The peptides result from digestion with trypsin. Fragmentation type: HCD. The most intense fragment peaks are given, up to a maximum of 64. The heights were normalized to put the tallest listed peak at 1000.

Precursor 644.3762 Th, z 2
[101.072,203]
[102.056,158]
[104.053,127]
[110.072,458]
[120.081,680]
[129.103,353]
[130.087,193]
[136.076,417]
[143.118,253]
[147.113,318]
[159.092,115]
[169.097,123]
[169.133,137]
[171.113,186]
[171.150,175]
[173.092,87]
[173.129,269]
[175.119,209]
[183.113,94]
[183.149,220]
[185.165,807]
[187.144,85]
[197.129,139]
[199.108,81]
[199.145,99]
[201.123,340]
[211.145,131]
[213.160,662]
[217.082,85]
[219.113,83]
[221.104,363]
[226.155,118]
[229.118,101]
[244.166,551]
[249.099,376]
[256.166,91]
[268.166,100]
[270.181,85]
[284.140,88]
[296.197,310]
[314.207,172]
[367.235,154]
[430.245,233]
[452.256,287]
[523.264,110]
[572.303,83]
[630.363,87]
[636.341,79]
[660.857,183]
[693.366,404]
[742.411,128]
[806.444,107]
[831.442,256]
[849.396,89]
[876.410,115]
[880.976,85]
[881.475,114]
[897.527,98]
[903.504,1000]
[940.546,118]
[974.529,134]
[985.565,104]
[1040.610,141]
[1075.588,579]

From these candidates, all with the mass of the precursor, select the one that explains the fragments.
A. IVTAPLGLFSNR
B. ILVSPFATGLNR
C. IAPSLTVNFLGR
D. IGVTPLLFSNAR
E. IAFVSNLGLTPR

Answer: A

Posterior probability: 99%
Peak annotations: 120.081 immonium F, 175.119 y1, 185.165 a2, 213.160 b2, 268.166 internal PLG, 296.197 b3-H2O, 314.207 b3, 367.235 b4-H2O, 452.256 y8++, 523.264 y4, 636.341 y5, 693.366 y6, 806.444 y7, 903.504 y8, 974.529 y9, 1075.588 y10